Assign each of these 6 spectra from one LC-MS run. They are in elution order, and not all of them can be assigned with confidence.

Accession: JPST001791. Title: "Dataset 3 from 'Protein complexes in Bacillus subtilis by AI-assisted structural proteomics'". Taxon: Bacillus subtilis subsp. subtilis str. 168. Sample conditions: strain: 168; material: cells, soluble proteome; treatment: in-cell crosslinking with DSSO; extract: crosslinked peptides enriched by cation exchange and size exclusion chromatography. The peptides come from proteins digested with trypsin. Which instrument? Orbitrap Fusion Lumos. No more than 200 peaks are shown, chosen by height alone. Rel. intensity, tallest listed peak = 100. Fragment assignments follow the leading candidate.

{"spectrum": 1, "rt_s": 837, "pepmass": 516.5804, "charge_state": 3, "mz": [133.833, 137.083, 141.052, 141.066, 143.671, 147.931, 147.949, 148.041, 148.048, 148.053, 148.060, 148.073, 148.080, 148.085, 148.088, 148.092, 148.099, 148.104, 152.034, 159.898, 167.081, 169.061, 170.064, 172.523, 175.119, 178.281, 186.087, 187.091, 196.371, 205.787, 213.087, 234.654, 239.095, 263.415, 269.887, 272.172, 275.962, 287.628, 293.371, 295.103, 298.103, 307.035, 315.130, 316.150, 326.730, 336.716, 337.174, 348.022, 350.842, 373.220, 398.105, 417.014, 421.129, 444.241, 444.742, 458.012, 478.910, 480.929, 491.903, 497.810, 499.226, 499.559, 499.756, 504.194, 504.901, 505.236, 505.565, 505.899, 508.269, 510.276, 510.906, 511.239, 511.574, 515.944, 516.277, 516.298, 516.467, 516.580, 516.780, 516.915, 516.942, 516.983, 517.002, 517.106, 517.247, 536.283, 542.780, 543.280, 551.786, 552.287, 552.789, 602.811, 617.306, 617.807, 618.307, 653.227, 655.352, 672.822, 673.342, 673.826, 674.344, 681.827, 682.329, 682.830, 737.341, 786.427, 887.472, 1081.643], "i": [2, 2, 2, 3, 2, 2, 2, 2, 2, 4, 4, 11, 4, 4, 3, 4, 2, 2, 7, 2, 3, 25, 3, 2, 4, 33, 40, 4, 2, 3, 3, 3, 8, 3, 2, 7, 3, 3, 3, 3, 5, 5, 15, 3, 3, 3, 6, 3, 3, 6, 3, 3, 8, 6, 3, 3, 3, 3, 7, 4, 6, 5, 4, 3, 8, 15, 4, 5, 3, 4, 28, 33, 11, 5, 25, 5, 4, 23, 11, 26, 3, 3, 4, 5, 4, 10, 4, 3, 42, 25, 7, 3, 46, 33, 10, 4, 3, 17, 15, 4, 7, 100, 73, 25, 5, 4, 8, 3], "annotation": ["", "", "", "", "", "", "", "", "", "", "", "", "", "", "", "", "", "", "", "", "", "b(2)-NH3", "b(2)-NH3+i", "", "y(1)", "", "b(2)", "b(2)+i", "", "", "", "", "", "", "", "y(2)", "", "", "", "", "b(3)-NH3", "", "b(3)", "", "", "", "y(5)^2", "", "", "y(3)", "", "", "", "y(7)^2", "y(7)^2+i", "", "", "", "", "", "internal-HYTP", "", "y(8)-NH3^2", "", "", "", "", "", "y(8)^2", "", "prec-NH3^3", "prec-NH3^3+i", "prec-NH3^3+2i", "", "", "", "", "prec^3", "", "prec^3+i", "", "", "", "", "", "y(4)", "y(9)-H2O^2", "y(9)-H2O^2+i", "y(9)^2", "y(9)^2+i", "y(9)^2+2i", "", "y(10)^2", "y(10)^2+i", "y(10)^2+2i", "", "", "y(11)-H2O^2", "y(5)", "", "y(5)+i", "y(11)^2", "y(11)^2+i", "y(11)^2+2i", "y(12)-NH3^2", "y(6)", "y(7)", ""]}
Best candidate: GQEMSQTIHYTPR [99%]
Error: -0.3 ppm
From protein: Negative regulator of genetic competence ClpC/MecB (clpC, P37571)
Order taken from the database: G1-Q2

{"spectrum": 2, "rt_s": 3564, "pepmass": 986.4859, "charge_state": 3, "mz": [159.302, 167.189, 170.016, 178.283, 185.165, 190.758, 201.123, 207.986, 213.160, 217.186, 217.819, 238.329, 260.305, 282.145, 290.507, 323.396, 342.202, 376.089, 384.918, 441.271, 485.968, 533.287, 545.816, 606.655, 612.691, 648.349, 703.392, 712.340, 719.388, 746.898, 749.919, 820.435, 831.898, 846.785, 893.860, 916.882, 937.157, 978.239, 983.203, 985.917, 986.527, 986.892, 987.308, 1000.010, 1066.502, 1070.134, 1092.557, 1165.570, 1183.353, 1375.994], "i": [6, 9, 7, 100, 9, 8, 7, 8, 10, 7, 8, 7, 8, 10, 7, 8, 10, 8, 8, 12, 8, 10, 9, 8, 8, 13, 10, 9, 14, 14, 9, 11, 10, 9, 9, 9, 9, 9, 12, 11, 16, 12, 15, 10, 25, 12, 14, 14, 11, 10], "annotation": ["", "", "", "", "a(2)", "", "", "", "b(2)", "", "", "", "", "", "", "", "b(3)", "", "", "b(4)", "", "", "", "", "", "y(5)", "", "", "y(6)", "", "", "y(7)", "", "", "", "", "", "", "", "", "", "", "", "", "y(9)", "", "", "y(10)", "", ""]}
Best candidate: LVEVQQTSAMLTTFNEVDMTAVM[+15.9949]NLR [90%]
Error: +0.5 ppm
From protein: Dihydrolipoyllysine-residue succinyltransferase component of 2-oxoglutarate dehydrogenase complex (odhB, P16263)
Order taken from the database: L1-V2, Q5-E16, D18-M19, V22-R26

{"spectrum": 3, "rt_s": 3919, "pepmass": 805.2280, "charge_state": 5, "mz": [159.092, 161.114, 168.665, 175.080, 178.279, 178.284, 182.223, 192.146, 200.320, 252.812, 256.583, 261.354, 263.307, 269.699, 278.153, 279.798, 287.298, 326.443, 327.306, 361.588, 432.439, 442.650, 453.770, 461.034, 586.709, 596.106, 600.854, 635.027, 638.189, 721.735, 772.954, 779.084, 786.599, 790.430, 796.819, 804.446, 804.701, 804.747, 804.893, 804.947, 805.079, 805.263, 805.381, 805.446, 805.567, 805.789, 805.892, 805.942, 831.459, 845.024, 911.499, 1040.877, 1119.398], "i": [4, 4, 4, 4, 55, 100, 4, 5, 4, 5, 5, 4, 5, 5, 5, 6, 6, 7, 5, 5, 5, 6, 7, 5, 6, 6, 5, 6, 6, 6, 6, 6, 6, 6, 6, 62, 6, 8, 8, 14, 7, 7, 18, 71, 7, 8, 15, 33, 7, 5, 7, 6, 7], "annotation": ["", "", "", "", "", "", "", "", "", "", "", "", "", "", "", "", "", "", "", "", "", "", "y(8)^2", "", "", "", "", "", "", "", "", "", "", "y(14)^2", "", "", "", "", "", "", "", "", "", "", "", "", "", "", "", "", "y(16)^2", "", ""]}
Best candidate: ETAITILNQQKLPDETEYLELTTKEDVFDAIVTLK [60%]

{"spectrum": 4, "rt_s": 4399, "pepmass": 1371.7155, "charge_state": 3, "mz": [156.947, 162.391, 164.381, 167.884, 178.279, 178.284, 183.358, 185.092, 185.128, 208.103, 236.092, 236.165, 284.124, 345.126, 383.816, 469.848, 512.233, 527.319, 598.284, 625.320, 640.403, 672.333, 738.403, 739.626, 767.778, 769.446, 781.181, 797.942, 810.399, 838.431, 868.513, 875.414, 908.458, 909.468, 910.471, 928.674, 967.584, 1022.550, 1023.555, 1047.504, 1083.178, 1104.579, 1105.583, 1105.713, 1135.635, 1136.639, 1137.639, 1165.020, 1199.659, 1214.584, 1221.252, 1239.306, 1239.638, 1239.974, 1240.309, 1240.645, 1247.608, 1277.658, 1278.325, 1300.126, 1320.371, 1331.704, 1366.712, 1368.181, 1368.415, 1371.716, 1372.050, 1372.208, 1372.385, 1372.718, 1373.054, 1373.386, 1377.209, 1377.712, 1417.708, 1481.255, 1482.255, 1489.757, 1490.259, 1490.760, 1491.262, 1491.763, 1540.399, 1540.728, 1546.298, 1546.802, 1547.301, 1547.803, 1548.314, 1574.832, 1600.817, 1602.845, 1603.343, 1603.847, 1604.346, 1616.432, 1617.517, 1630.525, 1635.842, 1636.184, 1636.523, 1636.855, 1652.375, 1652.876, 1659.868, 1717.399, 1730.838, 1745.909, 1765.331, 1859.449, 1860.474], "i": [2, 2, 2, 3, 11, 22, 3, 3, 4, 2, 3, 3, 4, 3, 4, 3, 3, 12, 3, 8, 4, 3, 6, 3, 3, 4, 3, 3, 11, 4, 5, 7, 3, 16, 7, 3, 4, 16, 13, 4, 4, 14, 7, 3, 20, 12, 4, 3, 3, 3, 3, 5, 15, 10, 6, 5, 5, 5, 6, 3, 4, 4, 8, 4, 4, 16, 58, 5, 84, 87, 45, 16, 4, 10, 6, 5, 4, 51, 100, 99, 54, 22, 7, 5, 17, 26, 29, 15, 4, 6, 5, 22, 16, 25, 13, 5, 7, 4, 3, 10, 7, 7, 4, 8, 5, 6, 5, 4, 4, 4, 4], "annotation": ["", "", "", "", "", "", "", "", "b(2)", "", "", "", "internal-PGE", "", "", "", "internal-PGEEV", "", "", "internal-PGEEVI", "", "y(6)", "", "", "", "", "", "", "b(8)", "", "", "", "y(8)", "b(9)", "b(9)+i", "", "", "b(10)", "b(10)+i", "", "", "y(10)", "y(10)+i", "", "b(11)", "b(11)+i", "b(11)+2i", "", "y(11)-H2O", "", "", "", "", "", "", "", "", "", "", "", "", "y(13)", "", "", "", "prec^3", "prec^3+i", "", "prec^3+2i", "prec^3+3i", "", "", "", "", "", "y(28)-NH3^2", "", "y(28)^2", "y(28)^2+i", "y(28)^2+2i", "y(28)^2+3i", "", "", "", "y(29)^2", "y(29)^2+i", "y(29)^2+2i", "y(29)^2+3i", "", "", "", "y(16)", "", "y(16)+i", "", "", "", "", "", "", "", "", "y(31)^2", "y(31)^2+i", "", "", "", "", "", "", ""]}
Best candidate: AIVNPGEEVIIPEPC[+71.0371]FVAYDALVSLAGGIPVHVHTTADK [90%]
From protein: Putative aminotransferase YugH (yugH, Q795M6)

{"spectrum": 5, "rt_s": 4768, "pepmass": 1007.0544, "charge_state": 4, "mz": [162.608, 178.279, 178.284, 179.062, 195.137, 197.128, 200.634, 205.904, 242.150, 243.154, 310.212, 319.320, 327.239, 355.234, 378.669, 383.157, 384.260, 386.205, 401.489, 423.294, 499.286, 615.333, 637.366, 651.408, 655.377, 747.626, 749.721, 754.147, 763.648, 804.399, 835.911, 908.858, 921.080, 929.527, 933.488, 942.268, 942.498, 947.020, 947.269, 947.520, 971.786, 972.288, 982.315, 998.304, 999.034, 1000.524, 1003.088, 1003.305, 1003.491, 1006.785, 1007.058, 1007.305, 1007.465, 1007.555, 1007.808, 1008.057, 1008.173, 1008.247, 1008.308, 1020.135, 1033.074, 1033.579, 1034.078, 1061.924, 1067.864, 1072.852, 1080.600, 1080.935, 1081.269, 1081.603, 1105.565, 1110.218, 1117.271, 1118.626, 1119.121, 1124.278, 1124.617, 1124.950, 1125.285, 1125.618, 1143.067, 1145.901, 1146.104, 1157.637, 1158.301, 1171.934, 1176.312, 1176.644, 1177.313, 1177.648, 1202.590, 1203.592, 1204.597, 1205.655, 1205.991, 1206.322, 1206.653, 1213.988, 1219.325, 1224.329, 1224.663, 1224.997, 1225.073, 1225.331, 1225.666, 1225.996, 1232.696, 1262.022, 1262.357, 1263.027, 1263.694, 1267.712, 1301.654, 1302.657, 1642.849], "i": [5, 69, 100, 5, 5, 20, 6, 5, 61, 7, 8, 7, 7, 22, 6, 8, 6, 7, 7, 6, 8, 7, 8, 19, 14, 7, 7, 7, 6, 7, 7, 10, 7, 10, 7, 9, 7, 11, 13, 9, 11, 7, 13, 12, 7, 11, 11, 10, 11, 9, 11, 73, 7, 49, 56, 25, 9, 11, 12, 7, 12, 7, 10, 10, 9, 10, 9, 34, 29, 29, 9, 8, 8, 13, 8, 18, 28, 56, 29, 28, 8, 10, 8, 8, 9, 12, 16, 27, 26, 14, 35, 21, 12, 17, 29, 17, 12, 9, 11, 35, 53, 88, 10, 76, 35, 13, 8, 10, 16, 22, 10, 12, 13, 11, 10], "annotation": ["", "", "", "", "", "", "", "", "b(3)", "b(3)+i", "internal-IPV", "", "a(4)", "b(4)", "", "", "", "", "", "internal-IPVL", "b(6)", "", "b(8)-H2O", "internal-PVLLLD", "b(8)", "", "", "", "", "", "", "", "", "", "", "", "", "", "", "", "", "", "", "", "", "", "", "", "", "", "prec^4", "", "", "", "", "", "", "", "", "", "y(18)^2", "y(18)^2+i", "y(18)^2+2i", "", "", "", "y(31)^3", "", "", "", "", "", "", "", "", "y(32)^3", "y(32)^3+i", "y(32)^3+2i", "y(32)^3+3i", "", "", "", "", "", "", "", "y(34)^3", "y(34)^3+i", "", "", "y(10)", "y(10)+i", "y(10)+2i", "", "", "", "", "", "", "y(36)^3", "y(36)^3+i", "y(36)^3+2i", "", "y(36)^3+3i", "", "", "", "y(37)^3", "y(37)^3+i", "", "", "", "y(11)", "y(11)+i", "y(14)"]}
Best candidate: AAVLGSGVMGSGIAAHLANIGIPVLLLDIVPNDLTKEEEK [60%]

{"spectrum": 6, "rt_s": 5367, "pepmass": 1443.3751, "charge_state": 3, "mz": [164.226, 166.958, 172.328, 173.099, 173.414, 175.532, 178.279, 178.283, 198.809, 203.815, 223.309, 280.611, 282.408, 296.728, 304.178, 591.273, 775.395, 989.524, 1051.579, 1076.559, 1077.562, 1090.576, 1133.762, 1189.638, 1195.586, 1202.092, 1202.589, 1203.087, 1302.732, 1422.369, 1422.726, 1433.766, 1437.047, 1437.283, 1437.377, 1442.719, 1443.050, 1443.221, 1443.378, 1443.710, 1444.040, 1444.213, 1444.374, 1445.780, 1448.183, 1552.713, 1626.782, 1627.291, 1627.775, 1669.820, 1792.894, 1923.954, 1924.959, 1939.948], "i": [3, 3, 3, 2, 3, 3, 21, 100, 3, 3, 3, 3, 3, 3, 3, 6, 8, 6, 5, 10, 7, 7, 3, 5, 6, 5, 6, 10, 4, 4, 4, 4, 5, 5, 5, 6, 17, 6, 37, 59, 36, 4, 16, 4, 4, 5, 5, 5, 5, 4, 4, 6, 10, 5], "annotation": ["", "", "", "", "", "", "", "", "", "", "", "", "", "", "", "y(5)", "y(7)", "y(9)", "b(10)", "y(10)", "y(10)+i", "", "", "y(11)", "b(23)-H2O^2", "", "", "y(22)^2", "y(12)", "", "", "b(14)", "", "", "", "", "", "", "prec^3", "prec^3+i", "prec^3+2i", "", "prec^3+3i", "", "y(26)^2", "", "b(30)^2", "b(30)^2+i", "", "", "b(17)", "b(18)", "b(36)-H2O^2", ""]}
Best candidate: TTDVTGIIHLPEGVEMVMPGDNTEM[+15.9949]NVELISTIAIEEGTR [80%]; TTDVTGIIHLPEGVEMVM[+15.9949]PGDNTEMNVELISTIAIEEGTR [5%]
The fragments leave the site open.
From protein: Elongation factor Tu (tuf, P33166)